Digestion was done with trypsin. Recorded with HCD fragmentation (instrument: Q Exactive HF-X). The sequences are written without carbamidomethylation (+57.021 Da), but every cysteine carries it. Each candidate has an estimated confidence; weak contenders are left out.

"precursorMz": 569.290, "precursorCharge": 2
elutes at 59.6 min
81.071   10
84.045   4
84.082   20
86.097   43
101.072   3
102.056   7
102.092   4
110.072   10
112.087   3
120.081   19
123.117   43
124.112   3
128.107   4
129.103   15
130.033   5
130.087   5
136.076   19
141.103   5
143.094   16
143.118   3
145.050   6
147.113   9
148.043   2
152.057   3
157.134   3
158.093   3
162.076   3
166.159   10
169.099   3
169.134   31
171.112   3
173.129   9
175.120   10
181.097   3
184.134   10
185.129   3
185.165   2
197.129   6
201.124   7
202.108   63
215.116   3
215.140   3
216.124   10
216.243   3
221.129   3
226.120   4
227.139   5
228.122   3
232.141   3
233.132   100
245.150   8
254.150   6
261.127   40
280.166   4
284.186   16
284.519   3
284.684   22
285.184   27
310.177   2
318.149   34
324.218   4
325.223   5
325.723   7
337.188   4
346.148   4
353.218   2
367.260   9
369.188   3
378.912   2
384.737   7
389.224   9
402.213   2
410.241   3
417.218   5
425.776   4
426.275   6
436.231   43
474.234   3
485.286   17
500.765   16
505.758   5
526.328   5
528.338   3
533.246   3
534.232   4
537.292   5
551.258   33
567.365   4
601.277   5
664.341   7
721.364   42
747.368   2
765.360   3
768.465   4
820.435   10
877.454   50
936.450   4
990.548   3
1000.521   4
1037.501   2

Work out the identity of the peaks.
175.120,y1 +R
232.141,y2 +G
436.231,y4 +GF
551.258,y5 +N(+0.98)
664.341,y6 +I
721.364,y7 +G
820.435,y8 +V
877.454,y9 +G
990.548,y10 +I
261.127,b2 +M(+15.99)I
318.149,b3 +G
417.218,b4 +V
474.234,b5 +G
158.093,y1-17
215.116,y2-17
534.232,y5-17
197.129,b2-64
254.150,b3-64
353.218,b4-64
410.241,b5-64
233.132,a2
389.224,a4
537.292,prec-64^2
143.118,internal-IG-28
171.112,internal-IG
86.097,L/I immonium
112.087,R-17 immonium
120.081,F immonium

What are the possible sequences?
- M(+15.99)IGVGIN(+0.98)GFGR: confident

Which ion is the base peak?
The identity of the m/z 233.132 peak is a2: the first 2 residues (MI), charge 1+, minus CO.